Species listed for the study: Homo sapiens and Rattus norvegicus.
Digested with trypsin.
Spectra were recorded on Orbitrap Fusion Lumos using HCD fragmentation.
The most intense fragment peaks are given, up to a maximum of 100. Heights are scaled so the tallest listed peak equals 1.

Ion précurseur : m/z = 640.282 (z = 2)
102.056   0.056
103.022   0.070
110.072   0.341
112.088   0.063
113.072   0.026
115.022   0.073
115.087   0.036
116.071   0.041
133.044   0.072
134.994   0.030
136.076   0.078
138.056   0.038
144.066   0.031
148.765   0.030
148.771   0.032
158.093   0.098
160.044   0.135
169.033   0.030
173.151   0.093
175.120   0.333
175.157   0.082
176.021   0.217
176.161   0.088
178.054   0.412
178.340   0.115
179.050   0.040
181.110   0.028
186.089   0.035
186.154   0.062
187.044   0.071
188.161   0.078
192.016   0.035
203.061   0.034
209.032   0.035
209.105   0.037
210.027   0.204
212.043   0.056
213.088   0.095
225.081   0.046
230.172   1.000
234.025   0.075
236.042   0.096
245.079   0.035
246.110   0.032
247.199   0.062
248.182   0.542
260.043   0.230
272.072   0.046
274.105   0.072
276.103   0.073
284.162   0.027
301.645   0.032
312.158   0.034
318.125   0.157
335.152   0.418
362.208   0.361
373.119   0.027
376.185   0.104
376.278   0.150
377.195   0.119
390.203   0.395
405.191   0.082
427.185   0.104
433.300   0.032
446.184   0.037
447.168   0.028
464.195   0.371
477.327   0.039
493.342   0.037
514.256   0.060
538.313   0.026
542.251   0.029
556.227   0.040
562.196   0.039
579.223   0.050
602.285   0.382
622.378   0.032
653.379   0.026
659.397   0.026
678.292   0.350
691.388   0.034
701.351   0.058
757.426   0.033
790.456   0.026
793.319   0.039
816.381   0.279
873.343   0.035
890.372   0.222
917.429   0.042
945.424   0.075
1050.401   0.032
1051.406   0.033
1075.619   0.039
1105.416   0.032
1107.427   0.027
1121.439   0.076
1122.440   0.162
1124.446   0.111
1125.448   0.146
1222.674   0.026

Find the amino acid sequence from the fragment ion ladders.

The precursor at m/z 640.282, charge 2+, has a neutral mass of 1278.549 Da.

In the y series, reading runs from the C-terminus and begins at water plus a proton (19.018):
y1 175.120: +156.102 = R
y2 335.152: +160.032 = C(+57.02)
y3 464.195: +129.043 = E
y4 579.223: +115.028 = D
y5 678.292: +99.069 = V
y6 793.319: +115.027 = D
y7 890.372: +97.053 = P
From the last y ion to the intact peptide (MH+): 389.18 = C(+57.02) with the terminal +229.16

Series: b; read from: N-terminus; start: a proton (1.007):
b1 390.203: +389.196 = C(+57.02) with the terminal +229.16
b3 602.285: +212.082 = a gap, perhaps D + P
b4 701.351: +99.066 = V
b5 816.381: +115.030 = D
b6 945.424: +129.043 = E
Step from the final b ion to the whole peptide (MH+ - H2O): 316.12 = a gap, perhaps C(+57.02) + R

The peptide comes out as [TMT6plex]-C[Carbamidomethyl]PDVDEC[Carbamidomethyl]R, calculated mass 1278.554 Da.

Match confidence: 0.99
Peaks accounted for:
mz,ion
102.06,imm E
112.09,imm R-NH3
133.04,imm C(cam)
158.09,y1-NH3
175.12,y1
230.17,intact tag
312.16,PDV internal
318.13,y2-NH3
335.15,y2
362.21,a1
390.20,b1
427.19,PDVD internal
446.18,y3-H2O
447.17,y3-NH3
464.20,y3
556.23,PDVDE internal
562.20,y4-NH3
579.22,y4
602.29,b3
678.29,y5
701.35,b4
793.32,y6
816.38,b5
873.34,y7-NH3
890.37,y7
917.43,a6
945.42,b6